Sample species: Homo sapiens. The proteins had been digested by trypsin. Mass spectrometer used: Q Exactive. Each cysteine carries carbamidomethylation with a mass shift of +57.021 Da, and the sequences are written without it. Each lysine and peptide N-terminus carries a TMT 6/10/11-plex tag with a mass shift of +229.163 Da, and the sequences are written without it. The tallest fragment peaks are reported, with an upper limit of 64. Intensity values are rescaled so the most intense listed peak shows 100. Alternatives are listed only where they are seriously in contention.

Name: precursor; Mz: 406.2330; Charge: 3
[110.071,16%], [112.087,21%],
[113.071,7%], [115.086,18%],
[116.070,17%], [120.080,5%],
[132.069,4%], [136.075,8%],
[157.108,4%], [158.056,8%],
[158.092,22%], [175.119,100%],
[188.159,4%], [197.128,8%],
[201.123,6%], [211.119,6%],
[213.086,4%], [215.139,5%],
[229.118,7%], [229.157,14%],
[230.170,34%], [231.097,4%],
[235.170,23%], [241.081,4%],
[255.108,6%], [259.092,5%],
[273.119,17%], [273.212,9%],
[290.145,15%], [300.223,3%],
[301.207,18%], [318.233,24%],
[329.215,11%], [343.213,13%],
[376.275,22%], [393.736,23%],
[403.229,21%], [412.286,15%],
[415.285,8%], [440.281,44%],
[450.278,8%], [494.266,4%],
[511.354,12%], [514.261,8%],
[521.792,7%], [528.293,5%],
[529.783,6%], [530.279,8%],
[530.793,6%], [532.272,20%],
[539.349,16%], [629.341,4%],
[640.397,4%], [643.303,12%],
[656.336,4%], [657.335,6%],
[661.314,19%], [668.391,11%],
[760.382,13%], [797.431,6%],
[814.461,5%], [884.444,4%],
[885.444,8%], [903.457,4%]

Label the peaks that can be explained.
112.087: immonium R-NH3, 157.108: y1-H2O, 158.092: y1-NH3, 175.119: y1, 201.123: VE-CO internal, 229.118: VE internal, 229.157: b2++, 230.170: cleaved tag, 231.097: EE-CO internal, 241.081: EE-H2O internal, 259.092: EE internal, 273.119: y2-NH3, 273.212: a1, 290.145: y2, 301.207: b1, 343.213: b4++, 403.229: y3, 440.281: b2-NH3, 514.261: y4-H2O, 521.792: b7++, 532.272: y4, 539.349: b3-NH3, 643.303: y5-H2O, 661.314: y5, 668.391: b4-NH3, 760.382: y6, 797.431: b5-NH3, 814.461: b5

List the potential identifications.
ARVEELDR (prob. 99%)

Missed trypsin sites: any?
1; cleavage was missed after R2.